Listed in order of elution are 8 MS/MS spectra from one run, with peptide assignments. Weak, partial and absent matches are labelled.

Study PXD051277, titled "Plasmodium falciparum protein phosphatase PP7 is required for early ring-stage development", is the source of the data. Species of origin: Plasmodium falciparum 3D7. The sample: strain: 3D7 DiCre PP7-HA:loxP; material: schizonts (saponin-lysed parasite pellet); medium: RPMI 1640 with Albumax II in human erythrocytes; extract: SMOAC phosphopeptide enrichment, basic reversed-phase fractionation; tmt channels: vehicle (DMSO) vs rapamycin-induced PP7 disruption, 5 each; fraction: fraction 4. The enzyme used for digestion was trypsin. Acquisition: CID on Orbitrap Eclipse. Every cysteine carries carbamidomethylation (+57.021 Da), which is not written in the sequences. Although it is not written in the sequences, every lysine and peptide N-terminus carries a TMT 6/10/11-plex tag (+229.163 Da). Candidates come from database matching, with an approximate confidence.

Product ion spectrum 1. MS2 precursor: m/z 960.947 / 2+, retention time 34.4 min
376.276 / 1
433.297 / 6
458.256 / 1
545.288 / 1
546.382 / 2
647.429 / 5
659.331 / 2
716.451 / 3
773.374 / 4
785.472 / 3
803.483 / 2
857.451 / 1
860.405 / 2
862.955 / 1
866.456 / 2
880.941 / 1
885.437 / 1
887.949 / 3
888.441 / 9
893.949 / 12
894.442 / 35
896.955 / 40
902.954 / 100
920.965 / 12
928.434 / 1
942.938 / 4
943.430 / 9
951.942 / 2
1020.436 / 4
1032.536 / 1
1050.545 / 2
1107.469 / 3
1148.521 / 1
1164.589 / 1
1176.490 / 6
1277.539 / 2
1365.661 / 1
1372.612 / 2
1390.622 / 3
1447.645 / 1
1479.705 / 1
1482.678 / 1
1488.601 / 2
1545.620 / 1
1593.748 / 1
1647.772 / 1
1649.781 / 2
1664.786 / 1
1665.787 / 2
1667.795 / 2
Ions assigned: 433.297 y2, 1176.490 b9-H3PO4, 647.429 y4, 1020.436 b7, 773.374 b5, 1390.622 b11-H3PO4, 1107.469 b8, 716.451 y5-H3PO4, 860.405 b6, 659.331 b4, 1277.539 b10-H3PO4, 803.483 y6-H3PO4, 546.382 y3, 951.942 prec-H2O++, 1488.601 b11, 1050.545 y8-H3PO4, 376.276 y1, 1148.521 y8, 1447.645 b12-H3PO4, 458.256 b2, 1365.661 y11-H3PO4, 1164.589 y9-H3PO4, 1479.705 y12-H3PO4, 1545.620 b12, 545.288 b3
Interpretation: NNSNNSCSS[Phospho]TIGK
Confidence: 98%
Monoisotopic mass: 1919.8814 Da | Intensity explained: 20% | Protein: Uncharacterized protein (PF3D7_1435600, Q8ILA8) | Residues: 461-473 | Neutral mass: 1919.879 Da | Order not shown by the fragments: N1-N2

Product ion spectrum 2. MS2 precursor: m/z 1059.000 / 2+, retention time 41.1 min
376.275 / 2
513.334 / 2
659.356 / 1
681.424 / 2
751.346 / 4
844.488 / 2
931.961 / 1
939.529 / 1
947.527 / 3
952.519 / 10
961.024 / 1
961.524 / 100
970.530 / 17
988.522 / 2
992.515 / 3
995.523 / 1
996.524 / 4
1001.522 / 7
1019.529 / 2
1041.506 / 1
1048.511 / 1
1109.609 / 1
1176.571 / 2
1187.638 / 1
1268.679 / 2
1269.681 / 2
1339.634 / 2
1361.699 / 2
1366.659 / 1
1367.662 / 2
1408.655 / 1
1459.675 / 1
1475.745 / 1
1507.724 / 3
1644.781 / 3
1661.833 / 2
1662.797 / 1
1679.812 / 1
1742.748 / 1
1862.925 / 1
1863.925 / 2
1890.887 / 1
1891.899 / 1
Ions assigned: 751.346 b4, 1269.681 y7-H3PO4 13C, 376.275 y1, 1268.679 y7-H3PO4, 1367.662 y7 13C, 1366.659 y7
Interpretation: ENYDKS[Phospho]NS[Phospho]GQK
Confidence: 60%
Runners-up: another sequence or form [40%]
Neutral mass: 2115.985 Da

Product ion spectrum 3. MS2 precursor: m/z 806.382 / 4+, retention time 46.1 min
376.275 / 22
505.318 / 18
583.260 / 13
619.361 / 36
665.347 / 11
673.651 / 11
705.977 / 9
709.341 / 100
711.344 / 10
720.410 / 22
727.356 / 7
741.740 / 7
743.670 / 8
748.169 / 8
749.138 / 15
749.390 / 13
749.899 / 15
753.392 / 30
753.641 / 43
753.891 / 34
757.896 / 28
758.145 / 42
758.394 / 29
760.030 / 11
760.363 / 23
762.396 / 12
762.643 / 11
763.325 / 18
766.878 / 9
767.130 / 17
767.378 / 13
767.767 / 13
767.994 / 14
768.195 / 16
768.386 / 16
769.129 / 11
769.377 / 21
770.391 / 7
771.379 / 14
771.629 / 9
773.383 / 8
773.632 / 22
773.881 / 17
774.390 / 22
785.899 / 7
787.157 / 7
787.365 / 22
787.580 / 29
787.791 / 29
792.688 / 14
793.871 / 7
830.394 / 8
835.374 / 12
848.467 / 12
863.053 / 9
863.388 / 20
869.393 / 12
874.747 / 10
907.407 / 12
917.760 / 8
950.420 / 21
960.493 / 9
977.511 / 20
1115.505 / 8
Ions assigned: 619.361 y3, 376.275 y1, 720.410 y4, 950.420 b11-H2O++, 977.511 y6, 505.318 y2, 848.467 y5, 960.493 y6-NH3
Interpretation: NYKHS[Phospho]TS[Phospho]ENHTNTIEQTNEK
Confidence: 20%
Runners-up: NYKHS[Phospho]T[Phospho]SENHTNTIEQTNEK [10%]; NYKHST[Phospho]S[Phospho]ENHTNTIEQTNEK [10%]; NYKHSTS[Phospho]ENHT[Phospho]NTIEQTNEK [5%]; another sequence or form [55%]
The peaks do not settle the modification site.
Neutral mass: 3221.499 Da

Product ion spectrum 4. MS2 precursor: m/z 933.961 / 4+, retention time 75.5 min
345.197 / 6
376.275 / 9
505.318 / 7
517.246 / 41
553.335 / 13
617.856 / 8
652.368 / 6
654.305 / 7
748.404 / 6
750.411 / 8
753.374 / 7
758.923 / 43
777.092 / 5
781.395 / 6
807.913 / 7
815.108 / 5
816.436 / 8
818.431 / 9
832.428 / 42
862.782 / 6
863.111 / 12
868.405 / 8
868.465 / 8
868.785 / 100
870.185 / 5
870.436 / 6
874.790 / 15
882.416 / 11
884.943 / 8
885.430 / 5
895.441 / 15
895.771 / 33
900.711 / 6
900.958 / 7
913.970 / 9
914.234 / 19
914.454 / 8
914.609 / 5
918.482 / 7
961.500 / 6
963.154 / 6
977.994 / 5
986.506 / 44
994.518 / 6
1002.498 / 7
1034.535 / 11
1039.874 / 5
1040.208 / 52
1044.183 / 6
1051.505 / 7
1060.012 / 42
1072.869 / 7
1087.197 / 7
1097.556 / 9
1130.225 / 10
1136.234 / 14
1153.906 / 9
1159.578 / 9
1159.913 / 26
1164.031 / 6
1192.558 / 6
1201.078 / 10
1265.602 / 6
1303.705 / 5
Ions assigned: 986.506 y13-H3PO4++, 758.923 y9-H3PO4++, 832.428 b10++, 1060.012 b14++, 517.246 b3, 553.335 y5++, 882.416 b6, 1201.078 b17-H3PO4++, 1130.225 y22+++, 376.275 y1, 617.856 y6++, 816.436 y10-H3PO4++, 505.318 y2, 807.913 y9++, 753.374 b5, 1002.498 b13++, 1072.869 y20+++, 654.305 b4, 1051.505 b14-NH3++, 1192.558 b8, 1265.602 b18-H3PO4++, 652.368 y7-H3PO4++, 748.404 y4, 345.197 b1
Interpretation: DGDHVEFYNKPNEDNVS[Phospho]EKNEEK
Confidence: 99%
Monoisotopic mass: 3731.8128 Da | Intensity explained: 42% | Protein: Conserved oligomeric Golgi complex subunit 6, putative (PF3D7_1465100, Q8IKI7) | Residues: 561-583 | Neutral mass: 3731.815 Da | Order not shown by the fragments: G2-D3, F7-Y8, N9-K10, P11-E13, N15-S17, N20-E21

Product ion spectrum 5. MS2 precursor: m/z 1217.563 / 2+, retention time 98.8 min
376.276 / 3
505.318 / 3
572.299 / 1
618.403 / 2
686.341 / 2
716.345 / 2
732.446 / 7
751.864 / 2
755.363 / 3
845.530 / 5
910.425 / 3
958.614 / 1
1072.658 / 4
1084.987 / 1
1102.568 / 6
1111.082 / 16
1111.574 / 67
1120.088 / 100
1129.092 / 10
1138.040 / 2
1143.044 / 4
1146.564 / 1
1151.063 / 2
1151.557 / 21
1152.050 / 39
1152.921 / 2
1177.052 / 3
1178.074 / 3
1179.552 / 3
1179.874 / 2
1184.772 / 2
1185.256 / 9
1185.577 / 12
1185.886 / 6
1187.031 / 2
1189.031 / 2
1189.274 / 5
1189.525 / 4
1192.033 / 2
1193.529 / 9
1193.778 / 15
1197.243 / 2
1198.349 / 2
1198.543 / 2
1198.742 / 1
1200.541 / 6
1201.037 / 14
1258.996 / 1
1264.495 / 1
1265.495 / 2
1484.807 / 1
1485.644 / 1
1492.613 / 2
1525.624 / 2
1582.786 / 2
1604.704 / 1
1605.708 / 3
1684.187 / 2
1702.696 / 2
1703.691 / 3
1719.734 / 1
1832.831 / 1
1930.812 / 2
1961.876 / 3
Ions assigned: 732.446 y4, 845.530 y5, 1072.658 y7, 755.363 b5-H3PO4, 505.318 y2, 376.276 y1, 618.403 y3, 1265.495 b9-H3PO4 13C, 686.341 b4, 1264.495 b9-H3PO4, 1604.704 b12-H3PO4, 958.614 y6, 572.299 b3
Interpretation: NNNNS[Phospho]NNNS[Phospho]NIINIEK
Confidence: 90%
Monoisotopic mass: 2433.1092 Da | Intensity explained: 8% | Protein: GTPase-activating protein, putative (PF3D7_1405100, Q8IM43) | Residues: 522-537 | Neutral mass: 2433.111 Da | Order not shown by the fragments: N1-N3, S5-S9

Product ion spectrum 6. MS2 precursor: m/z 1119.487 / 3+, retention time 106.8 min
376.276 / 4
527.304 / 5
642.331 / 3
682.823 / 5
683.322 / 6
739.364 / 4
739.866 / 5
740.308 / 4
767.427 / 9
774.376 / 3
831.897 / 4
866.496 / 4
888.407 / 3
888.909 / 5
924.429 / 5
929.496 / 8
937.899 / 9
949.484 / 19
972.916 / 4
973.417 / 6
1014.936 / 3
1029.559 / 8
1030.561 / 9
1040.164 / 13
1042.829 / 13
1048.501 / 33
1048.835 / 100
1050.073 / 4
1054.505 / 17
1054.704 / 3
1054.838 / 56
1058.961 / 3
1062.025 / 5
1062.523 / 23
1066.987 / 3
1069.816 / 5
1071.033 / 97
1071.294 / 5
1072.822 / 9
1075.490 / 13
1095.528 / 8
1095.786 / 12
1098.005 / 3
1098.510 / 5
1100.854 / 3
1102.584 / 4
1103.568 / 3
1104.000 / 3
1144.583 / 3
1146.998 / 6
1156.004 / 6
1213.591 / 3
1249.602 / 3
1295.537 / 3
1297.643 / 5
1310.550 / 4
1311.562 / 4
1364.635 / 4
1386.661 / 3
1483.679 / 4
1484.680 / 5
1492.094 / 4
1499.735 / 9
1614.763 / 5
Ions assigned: 949.484 b6, 767.427 y4, 1030.561 y6 13C, 1095.528 b7-NH3, 1029.559 y6, 683.322 b9++ 13C, 973.417 b14++ 13C, 1614.763 y12-H3PO4, 888.909 b13-H3PO4++ 13C, 682.823 b9++, 1484.680 y10 13C, 739.866 b10++ 13C, 376.276 y1, 1483.679 y10, 1364.635 b9, 866.496 y5, 739.364 b10++, 972.916 b14++, 1249.602 b8, 888.407 b13-H3PO4++, 1014.936 b15-NH3++, 1144.583 y7
Interpretation: NEVVYDYHDIS[Phospho]NDATS[Phospho]DYVNNYK
Confidence: 85%
Runners-up: NEVVYDYHDIS[Phospho]NDAT[Phospho]SDYVNNYK [15%]
The peaks do not settle the modification site.
Monoisotopic mass: 3355.4365 Da | Intensity explained: 19% | Protein: Uncharacterized protein (PF3D7_1134300, Q8II21) | Residues: 82-104 | Neutral mass: 3355.439 Da | Order not shown by the fragments: N1-D6, Y7-H8, S11-D13, T15-S16, N20-Y22

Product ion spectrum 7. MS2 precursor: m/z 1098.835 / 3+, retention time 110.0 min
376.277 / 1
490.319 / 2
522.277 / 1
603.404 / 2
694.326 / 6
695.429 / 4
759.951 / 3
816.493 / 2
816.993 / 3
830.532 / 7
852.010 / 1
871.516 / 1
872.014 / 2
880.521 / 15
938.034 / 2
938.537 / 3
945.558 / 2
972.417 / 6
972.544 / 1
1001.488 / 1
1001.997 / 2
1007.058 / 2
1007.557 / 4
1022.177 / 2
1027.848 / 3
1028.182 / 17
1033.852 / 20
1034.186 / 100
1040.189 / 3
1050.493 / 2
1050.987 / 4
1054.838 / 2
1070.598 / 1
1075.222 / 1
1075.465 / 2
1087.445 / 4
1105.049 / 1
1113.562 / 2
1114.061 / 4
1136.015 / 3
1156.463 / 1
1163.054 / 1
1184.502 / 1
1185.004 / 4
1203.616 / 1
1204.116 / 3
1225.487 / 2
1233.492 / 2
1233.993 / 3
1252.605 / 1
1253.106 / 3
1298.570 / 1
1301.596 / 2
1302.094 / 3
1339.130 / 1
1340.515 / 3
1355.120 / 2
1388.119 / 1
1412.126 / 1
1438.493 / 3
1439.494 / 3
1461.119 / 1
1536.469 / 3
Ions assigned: 830.532 y5, 972.417 b6, 694.326 b4, 1087.445 b7, 1439.494 b10-H3PO4 13C, 1438.493 b10-H3PO4, 1536.469 b10, 872.014 y12-NH3++ 13C, 603.404 y3, 490.319 y2, 376.277 y1, 522.277 b2, 1156.463 b8-H3PO4, 871.516 y12-NH3++
Interpretation: YEGDYDDS[Phospho]S[Phospho]DGAIESKNNILNK
Confidence: 70%
Runners-up: YEGDYDDS[Phospho]SDGAIES[Phospho]KNNILNK [15%]; YEGDYDDSS[Phospho]DGAIES[Phospho]KNNILNK [5%]
The peaks do not settle the modification site.
Protein: Signal recognition particle receptor subunit alpha, putative (PF3D7_1366600, Q8ID42) | Residues: 247-268 | Neutral mass: 3293.483 Da

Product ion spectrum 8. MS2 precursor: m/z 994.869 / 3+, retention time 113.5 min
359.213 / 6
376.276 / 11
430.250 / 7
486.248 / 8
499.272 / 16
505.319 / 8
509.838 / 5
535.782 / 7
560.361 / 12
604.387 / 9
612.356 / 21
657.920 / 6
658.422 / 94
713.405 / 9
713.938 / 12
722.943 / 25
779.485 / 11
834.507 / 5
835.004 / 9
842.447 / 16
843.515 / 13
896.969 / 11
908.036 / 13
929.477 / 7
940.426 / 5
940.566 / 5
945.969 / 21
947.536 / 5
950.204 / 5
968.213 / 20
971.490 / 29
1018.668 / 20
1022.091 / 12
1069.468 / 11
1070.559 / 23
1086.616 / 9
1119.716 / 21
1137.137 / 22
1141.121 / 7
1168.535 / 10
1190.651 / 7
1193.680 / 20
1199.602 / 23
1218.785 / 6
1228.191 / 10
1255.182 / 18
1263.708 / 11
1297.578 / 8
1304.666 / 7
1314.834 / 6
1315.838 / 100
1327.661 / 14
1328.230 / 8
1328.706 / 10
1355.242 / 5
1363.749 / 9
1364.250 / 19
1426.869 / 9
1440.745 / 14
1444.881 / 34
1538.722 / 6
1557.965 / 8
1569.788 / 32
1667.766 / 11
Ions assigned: 1315.838 y8, 658.422 y8++, 1444.881 y9, 1569.788 b12-H3PO4, 971.490 b7-H3PO4, 722.943 y9++, 1070.559 b8-H3PO4, 1199.602 b9-H3PO4, 1137.137 y16++, 612.356 b4-H3PO4, 1119.716 y6, 1193.680 y17++, 1018.668 y5, 1255.182 b19-H3PO4++, 499.272 b3-H3PO4, 842.447 b6-H3PO4, 1327.661 b10-H3PO4, 1440.745 b11-H3PO4, 843.515 y11++, 908.036 y12++, 1022.091 y14++, 713.938 y9-H2O++, 560.361 y6++, 779.485 y10++, 1069.468 b7, 1263.708 y19-H3PO4++, 376.276 y1, 1667.766 b12, 1228.191 y18-H3PO4++, 1168.535 b8, 713.405 b5-H3PO4, 1086.616 y15++, 604.387 y3, 835.004 y11-NH3++, 1426.869 y9-H2O, 1557.965 y10, 505.319 y2, 1297.578 b9, 430.250 b2, 1190.651 b18-H3PO4++, 1141.121 b17-H3PO4++, 359.213 b1, 1538.722 b11, 1218.785 y7, 834.507 y11-H2O++, 509.838 y5++, 940.426 b6
Interpretation: EAS[Phospho]ITEEVEQIEPVTGKVEK
Confidence: 98%
Monoisotopic mass: 2981.5819 Da | Intensity explained: 83% | Protein: Antigen 332, DBL-like protein (PF3D7_1149000, Q8IHN4) | Residues: 1387-1406 | Neutral mass: 2981.585 Da | Order not shown by the fragments: G16-K17